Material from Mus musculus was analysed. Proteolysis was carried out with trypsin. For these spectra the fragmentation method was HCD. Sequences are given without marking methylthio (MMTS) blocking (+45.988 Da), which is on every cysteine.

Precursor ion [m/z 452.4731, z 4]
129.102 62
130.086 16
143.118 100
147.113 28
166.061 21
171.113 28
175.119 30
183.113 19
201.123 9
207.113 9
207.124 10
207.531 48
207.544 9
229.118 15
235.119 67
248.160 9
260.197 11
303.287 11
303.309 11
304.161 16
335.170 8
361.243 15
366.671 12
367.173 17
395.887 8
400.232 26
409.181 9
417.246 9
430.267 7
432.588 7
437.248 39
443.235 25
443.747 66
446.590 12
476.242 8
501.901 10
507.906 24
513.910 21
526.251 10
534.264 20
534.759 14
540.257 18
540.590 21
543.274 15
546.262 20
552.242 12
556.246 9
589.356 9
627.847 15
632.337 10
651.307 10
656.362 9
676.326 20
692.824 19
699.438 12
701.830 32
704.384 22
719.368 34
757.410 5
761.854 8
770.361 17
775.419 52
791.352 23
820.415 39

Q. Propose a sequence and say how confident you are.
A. AVPHTTDQHTSTNLER, probability 0.99

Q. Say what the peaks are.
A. 175.119 [y1+] | 304.161 [y2+] | 417.246 [y3+] | 632.337 [y5+] | 719.368 [y6+] | 820.415 [y7+] | 543.274 [y9++] | 651.307 [y11++] | 701.830 [y12++] | 770.361 [y13++] | 513.910 [y13+++] | 546.262 [y14+++] | 171.113 [b2+] | 534.264 [y9-H2O++] | 534.759 [y9-NH3++] | 692.824 [y12-H2O++] | 761.854 [y13-NH3++] | 143.118 [a2+] | 367.173 [internal-QHT] | 552.242 [internal-PHTTD]

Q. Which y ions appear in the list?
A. y1, y2, y3, y5, y6, y7, y9, y11, y12, y13 and y14.